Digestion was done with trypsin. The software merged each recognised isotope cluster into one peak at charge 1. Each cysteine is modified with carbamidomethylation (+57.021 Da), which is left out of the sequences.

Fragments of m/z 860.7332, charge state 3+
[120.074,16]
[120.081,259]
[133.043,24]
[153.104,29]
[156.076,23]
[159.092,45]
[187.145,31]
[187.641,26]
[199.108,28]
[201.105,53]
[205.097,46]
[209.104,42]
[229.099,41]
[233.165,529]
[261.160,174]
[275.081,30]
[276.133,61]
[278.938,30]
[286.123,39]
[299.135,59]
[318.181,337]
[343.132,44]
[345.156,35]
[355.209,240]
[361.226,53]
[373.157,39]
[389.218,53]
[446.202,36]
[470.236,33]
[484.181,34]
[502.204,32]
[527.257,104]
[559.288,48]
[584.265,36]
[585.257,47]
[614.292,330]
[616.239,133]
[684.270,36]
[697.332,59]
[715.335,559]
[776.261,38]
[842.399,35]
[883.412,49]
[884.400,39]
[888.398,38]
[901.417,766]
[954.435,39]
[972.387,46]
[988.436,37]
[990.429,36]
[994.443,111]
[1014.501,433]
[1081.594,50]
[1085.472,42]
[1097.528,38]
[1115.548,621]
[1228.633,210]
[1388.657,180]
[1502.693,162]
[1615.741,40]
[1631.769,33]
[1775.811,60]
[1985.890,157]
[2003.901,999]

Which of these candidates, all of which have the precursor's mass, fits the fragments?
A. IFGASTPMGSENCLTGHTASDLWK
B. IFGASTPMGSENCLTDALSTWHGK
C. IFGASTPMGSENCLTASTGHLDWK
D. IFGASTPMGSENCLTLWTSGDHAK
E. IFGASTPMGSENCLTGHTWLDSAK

IFGASTPMGSENCLTLWTSGDHAK, choice D. Matching b and y ions: 12 for A, 12 for B, 12 for C, 18 for D and 12 for E.

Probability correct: 99%
Identified fragments:
| m/z | ion |
|---|---|
| 120.081 | imm F |
| 133.043 | imm C(cam) |
| 159.092 | imm W |
| 199.108 | int. TP |
| 201.105 | int. PM-CO |
| 205.097 | int. FG |
| 209.104 | int. HA |
| 229.099 | int. PM |
| 233.165 | a2 |
| 261.160 | b2 |
| 275.081 | int. NC |
| 276.133 | int. FGA |
| 286.123 | int. PMG |
| 299.135 | y6-NH3 2+ |
| 318.181 | b3 |
| 355.209 | y3 |
| 361.226 | a4 |
| 373.157 | int. PMGS |
| 389.218 | b4 |
| 470.236 | y4 |
| 527.257 | y5 |
| 559.288 | b6-H2O |
| 614.292 | y6 |
| 616.239 | int. PMGSEN |
| 697.332 | y7-H2O |
| 715.335 | y7 |
| 883.412 | y8-H2O |
| 884.400 | y8-NH3 |
| 888.398 | y16 2+ |
| 901.417 | y8 |
| 1014.501 | y9 |
| 1097.528 | y10-H2O |
| 1115.548 | y10 |
| 1228.633 | y11 |
| 1388.657 | y12 |
| 1502.693 | y13 |
| 1631.769 | y14 |
| 1775.811 | y16 |
| 1985.890 | y18-H2O |
| 2003.901 | y18 |